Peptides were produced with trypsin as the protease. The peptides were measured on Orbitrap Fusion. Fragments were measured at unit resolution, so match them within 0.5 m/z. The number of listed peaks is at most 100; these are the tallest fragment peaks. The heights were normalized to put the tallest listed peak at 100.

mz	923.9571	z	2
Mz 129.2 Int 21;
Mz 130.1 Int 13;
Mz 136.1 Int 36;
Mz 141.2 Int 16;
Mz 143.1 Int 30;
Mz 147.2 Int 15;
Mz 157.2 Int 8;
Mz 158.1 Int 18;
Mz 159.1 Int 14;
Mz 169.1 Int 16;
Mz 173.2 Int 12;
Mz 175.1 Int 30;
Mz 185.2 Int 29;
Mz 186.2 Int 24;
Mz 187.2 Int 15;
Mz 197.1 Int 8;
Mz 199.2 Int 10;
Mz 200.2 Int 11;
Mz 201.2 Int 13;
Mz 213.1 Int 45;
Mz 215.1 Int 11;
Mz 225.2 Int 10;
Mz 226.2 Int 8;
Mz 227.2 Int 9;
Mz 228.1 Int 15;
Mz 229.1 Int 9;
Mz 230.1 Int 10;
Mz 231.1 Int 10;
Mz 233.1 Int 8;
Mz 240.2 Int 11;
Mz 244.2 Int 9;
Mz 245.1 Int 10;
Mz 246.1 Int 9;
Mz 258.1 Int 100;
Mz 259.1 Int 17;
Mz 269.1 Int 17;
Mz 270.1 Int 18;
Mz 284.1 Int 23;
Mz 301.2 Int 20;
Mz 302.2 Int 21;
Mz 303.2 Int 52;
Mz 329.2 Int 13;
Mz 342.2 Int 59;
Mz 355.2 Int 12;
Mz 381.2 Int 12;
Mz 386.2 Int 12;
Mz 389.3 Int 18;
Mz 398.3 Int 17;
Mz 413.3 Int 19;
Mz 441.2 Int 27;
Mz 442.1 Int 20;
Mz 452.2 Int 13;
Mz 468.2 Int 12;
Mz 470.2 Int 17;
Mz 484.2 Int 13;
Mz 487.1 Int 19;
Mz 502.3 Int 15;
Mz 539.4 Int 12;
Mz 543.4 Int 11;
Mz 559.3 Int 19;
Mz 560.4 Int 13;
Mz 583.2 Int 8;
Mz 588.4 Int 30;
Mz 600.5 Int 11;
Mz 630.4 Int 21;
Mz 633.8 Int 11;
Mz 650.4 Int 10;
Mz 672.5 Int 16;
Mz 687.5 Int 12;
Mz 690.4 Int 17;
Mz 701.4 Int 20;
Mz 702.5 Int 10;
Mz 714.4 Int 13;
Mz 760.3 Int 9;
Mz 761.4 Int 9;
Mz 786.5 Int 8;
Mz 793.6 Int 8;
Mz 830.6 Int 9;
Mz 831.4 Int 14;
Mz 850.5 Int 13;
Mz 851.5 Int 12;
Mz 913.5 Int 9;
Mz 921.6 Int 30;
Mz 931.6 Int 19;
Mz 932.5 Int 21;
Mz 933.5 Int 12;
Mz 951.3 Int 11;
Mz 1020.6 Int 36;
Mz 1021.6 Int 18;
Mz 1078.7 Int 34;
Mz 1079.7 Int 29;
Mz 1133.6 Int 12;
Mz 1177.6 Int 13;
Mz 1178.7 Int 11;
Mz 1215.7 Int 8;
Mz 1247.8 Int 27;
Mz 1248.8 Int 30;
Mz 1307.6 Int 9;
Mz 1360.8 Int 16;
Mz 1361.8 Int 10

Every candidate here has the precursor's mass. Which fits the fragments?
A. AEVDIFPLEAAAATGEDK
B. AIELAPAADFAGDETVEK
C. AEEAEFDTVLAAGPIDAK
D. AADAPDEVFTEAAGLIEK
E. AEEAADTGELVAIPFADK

Answer: D
Number of matched b and y ions: 2 for A, 2 for B, 5 for C, 15 for D and 6 for E.

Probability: 99%
Interpreted peaks: 258.1 -> b3+; 1078.7 -> y10+; 143.1 -> b2+; 1079.7 -> y10+ M+1; 630.4 -> y6+; 301.2 -> a4+; 701.4 -> y7+; 559.3 -> y5+; 931.6 -> y9+; 389.3 -> y3+; 398.3 -> a5+; 147.2 -> y1+; 502.3 -> y4+; 329.2 -> b4+; 1177.6 -> y11+; 1178.7 -> y11+ M+1; 702.5 -> y7+ M+1; 230.1 -> a3+; 913.5 -> y9-H2O+; 830.6 -> y8+; 786.5 -> y15-H2O++